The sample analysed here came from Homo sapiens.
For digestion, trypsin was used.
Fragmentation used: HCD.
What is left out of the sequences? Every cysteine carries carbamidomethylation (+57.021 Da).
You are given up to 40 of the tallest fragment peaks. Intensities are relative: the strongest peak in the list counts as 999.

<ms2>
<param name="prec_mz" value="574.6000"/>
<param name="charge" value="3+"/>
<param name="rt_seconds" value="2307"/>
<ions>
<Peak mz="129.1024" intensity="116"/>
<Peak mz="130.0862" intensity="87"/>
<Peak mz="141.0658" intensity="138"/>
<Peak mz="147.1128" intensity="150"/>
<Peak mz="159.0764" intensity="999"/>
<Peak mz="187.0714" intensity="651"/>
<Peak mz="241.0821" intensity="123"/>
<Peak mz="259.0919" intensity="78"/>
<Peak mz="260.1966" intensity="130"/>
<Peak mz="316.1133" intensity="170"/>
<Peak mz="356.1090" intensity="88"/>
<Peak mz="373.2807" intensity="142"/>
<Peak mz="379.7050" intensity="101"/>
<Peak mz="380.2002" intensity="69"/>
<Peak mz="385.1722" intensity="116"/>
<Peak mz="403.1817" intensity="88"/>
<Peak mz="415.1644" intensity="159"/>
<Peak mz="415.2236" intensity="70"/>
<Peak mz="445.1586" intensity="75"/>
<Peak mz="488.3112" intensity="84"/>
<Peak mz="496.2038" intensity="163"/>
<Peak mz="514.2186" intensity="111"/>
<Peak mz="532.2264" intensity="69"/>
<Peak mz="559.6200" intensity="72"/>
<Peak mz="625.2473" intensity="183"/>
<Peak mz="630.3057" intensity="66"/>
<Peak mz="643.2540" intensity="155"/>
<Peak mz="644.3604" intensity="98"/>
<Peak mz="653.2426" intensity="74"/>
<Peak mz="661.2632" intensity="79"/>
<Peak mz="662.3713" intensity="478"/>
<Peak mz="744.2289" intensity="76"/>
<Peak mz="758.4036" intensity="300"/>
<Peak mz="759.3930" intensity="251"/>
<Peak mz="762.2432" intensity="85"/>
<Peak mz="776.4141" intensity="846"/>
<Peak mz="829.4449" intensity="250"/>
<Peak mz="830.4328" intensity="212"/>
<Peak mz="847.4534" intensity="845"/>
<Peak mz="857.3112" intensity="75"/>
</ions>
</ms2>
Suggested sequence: DAEEDDSLANSSDLLK - highly likely
Share of listed intensity explained: 83%; Bonds covered: 11 of 15; Protein match: Proenkephalin-A (PENK, P01210); Protein's organism: Homo sapiens; Neutral mass: 1720.778 Da; Order not fixed by the main ion series: D1-A2, D5-S7
Marked peaks:
  147.11 y1
  260.20 y2
  373.28 y3
  488.31 y4
  662.37 y6
  776.41 y7
  847.45 y8
  187.07 b2
  316.11 b3
  445.16 b4
  762.24 b7
  129.10 y1-H2O
  130.09 y1-NH3
  644.36 y6-H2O
  758.40 y7-H2O
  759.39 y7-NH3
  379.71 y7-H2O++
  380.20 y7-NH3++
  829.44 y8-H2O
  830.43 y8-NH3
  415.22 y8-H2O++
  630.31 y12-H2O++
  744.23 b7-H2O
  857.31 b8-H2O
  159.08 a2
  241.08 int. EE-H2O
  259.09 int. EE
  403.18 int. SSDL